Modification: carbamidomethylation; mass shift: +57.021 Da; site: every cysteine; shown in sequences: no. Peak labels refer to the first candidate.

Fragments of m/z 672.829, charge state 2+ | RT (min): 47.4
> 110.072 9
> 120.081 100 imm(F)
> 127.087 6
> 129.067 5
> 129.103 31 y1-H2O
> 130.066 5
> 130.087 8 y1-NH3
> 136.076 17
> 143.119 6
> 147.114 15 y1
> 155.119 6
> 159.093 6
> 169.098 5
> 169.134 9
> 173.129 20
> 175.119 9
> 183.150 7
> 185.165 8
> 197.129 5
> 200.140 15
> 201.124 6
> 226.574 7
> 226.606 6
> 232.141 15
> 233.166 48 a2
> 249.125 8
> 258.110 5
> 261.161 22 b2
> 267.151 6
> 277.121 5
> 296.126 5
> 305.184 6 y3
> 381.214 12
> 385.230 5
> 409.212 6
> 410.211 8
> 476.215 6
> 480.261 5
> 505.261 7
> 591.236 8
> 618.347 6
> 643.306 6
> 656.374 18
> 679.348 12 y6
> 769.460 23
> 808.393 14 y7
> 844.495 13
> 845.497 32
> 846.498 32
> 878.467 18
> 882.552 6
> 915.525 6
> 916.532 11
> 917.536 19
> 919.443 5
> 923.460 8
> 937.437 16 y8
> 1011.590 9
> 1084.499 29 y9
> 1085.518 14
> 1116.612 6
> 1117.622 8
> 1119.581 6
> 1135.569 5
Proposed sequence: LFFEETCLASK (high)
PTMs: only the fixed ones
Chemical formula: C61H93N13O19S
Calculated monoisotopic mass: 1343.6431 Da
Share of listed intensity explained: 37%
Backbone bonds with an ion: 6 of 10
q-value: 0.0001
Probably co-isolated: RLDSLALLEQPYIKDDK/3 at m/z 673.03, with y4 505.261, y5 618.347, b6 656.374, b7 769.460, y7 878.467, b8 882.552, b9 1011.590, y9 1135.569

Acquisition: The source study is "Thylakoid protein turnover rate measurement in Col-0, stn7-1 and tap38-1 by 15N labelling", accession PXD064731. Sample source (organism): Arabidopsis thaliana. Sample details: strain: Col-0; genotype: wild type; treatment: 15N metabolic labelling. Proteins were digested with trypsin. Measured on Orbitrap Exploris 240 (HCD).